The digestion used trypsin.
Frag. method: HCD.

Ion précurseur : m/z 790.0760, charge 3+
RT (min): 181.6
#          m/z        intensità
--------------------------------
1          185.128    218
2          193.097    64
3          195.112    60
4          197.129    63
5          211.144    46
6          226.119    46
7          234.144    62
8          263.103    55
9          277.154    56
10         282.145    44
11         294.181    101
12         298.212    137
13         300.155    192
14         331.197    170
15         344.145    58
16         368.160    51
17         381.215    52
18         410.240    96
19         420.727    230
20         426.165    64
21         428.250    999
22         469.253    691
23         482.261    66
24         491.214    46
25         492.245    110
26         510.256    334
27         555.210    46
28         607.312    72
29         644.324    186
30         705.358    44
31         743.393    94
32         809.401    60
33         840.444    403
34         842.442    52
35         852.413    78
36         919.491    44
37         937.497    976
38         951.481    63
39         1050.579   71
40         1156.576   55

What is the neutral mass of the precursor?
The neutral mass is 2367.206 Da, from (m/z − 1.00728) × 3.

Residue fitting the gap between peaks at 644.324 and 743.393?
Observed difference: 99.069. Matching residue: valine (V). Residue mass: 99.068.

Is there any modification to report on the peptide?
The answer is no.

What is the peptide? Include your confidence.
ALLYFDEVFGYLPPVSEPPSK
ID confidence: almost certain

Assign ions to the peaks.
b2 185.128, int(PP) 195.112, int(PV) 197.129, int(LP) 211.144, y2 234.144, int(FD) 263.103, int(LY) 277.154, int(PPS) 282.145, int(PPV) 294.181, b3 298.212, y3 331.197, int(DEV) 344.145, int(FGY) 368.160, int(PPVS) 381.215, y4-H2O 410.240, y8++ 420.727, int(YFD) 426.165, y4 428.250, y9++ 469.253, int(FDEV) 491.214, int(PPVSE) 510.256, int(YFDE) 555.210, int(PPVSEP) 607.312, y6 644.324, b6-H2O 705.358, y7 743.393, y8 840.444, b7 852.413, y9-H2O 919.491, y9 937.497, b8 951.481, y10 1050.579